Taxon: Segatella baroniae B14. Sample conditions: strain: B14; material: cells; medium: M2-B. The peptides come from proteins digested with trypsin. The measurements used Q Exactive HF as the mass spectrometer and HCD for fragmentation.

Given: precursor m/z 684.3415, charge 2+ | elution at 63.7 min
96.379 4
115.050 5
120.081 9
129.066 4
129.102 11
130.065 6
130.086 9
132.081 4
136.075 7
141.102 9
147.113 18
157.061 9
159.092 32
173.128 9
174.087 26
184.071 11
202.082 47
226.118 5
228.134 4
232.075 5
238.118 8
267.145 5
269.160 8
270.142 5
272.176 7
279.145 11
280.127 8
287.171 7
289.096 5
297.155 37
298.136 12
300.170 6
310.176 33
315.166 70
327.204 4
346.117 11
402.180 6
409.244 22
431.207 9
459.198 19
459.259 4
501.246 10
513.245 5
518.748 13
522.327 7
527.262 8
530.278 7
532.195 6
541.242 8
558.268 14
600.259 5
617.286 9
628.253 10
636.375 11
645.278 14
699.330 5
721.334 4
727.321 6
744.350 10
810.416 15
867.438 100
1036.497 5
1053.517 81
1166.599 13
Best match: NSLWGC[Propionamide]NIVYK
Assignment confidence: 0.90
PTMs: propionamide on C6; Calculated monoisotopic mass: 1366.6704 Da; Precursor error: -1.4 ppm; Intensity explained: 78%; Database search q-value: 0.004; Neutral mass: 1366.668 Da; Stretches of unproven order: N1-S2
Peak identities: y1 +K = 147.113; y2 +Y = 310.176; y3 +V = 409.244; y4 +I = 522.327; y5 +N = 636.375; y6 +C[Propionamide] = 810.416; y7 +G = 867.438; y8 +W = 1053.517; y8++ = 527.262; y9 +L = 1166.599; b2 +NS = 202.082; b3 +L = 315.166; b4 +W = 501.246; b5 +G = 558.268; y1-H2O = 129.102; y1-NH3 = 130.086; y8-NH3 = 1036.497; y8-NH3++ = 518.748; b2-H2O = 184.071; b3-H2O = 297.155; b3-NH3 = 298.136; b5-NH3 = 541.242; a2 = 174.087; a3 = 287.171; int NI = 228.134; int GC[Propionamide] = 232.075; int LW-CO = 272.176; int C[Propionamide]N = 289.096; int LW = 300.170; int NIV = 327.204; int GC[Propionamide]N = 346.117; int C[Propionamide]NI = 402.180; int GC[Propionamide]NI = 459.198; int WGC[Propionamide]N = 532.195; imm(Y) = 136.075; imm(W) = 159.092